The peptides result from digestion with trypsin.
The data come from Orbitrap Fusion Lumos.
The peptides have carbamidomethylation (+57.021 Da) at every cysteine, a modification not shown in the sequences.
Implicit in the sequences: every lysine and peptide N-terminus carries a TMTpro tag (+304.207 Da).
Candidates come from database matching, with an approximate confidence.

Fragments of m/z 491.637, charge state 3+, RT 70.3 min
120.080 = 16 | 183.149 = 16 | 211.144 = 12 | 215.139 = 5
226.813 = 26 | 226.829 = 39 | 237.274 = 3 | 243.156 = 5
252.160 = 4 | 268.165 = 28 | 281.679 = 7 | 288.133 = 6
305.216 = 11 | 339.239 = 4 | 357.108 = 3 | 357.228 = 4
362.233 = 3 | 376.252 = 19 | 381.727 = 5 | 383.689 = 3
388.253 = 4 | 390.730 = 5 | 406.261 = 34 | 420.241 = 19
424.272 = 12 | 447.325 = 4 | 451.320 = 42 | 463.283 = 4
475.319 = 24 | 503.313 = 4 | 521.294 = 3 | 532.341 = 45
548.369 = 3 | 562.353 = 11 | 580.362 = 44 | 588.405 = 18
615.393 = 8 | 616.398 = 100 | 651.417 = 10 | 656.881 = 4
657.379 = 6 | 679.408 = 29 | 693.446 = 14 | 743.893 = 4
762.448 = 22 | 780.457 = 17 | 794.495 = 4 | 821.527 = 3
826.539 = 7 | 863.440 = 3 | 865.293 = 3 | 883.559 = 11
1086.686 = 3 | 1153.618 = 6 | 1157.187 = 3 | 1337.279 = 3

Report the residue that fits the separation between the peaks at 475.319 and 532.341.
A residue mass of 57.021, that of glycine (G), matches the observed gap of 57.022.

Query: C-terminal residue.
Lysine, written K.

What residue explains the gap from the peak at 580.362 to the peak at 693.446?
The residue matching the gap of 113.084 is leucine or isoleucine (L/I), residue mass 113.084.

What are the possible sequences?
AVGFTLEK
Est. probability: 99%

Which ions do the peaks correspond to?
451.32: y1
580.36: y2
693.45: y3
794.50: y4
376.25: b1
475.32: b2
532.34: b3
679.41: b4
780.46: b5
562.35: y2-H2O
281.68: y2-H2O^2+
762.45: b5-H2O
447.33: a2
651.42: a4
120.08: Imm-F
305.22: tag ion